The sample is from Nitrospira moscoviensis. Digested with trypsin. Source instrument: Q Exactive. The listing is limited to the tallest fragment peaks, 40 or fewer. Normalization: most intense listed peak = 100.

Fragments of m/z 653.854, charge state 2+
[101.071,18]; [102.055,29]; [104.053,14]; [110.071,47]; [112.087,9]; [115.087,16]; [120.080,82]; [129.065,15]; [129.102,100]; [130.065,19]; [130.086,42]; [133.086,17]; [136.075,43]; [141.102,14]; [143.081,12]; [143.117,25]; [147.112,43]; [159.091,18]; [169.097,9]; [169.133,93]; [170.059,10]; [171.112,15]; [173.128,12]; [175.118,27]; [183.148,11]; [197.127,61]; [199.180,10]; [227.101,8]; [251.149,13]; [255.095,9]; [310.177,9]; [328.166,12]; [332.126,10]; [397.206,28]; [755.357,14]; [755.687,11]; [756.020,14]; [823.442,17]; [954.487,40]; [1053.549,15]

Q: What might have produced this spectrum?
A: GVPVMAELLSYK (0.99)

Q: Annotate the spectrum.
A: 102.055 imm(E), 104.053 imm(M), 129.102 a2, 130.086 y1-NH3, 136.075 imm(Y), 147.112 y1, 310.177 y2, 328.166 int. PVM, 332.126 int. MAE, 397.206 y3, 823.442 y7, 954.487 y8, 1053.549 y9